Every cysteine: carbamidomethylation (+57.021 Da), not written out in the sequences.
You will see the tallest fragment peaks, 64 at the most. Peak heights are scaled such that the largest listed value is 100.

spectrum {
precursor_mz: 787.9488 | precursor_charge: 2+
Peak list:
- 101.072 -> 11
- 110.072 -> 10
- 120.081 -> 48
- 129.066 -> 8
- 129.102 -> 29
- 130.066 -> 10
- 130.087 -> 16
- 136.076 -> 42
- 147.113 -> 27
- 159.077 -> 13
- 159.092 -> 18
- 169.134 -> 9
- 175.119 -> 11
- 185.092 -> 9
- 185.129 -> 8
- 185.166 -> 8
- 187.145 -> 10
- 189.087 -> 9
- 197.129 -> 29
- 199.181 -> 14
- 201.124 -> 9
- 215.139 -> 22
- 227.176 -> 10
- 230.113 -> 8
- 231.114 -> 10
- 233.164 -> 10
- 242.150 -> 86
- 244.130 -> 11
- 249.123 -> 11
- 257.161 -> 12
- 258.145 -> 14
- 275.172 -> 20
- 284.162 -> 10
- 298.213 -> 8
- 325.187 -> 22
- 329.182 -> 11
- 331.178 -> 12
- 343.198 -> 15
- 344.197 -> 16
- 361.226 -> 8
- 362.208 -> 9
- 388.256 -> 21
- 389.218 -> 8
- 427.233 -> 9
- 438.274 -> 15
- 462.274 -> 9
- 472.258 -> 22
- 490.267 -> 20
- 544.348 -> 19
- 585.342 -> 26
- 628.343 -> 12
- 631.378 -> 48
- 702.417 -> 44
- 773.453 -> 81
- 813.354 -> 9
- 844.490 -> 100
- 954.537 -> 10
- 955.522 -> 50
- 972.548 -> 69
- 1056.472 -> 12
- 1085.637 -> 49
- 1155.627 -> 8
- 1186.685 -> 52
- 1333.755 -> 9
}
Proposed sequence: GALFTLQAAASK[+27.9949]IQK
Probability: 90%
Molecular formula: C71H119N19O21
Precursor error: +0.2 ppm
Matched intensity: 80%
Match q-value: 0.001
Order not shown by the fragments: G1-A2
Ions assigned: 101.072 a2 | 120.081 immonium F | 129.066 b2 | 129.102 y1-H2O | 130.087 y1-NH3 | 147.113 y1 | 159.077 AS internal | 185.129 AL internal | 187.145 TL-CO internal | 197.129 TL-H2O internal | 215.139 TL internal | 230.113 AAS internal | 231.114 FT-H2O internal | 242.150 b3 | 244.130 SK[+27.9949] internal | 249.123 FT internal | 257.161 y2-H2O | 258.145 y2-NH3 | 275.172 y2 | 325.187 TLQ-H2O internal | 343.198 TLQ internal | 344.197 LFT-H2O internal | 361.226 a4 | 362.208 LFT internal | 388.256 y3 | 389.218 b4 | 462.274 a5 | 472.258 b5-H2O | 490.267 b5 | 544.348 y4 | 585.342 b6-H2O | 631.378 y5 | 702.417 y6 | 773.453 y7 | 844.490 y8 | 954.537 y9-H2O | 955.522 y9-NH3 | 972.548 y9 | 1085.637 y10 | 1186.685 y11 | 1333.755 y12

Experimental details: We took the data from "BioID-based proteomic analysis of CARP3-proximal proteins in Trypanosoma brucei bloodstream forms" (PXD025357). The specimen is from Trypanosoma brucei. Sample details: material: cells; time: bloodstream form. Proteolysis was carried out with trypsin. Acquired on Q Exactive. Note that fragments of known charge are reported as if singly charged.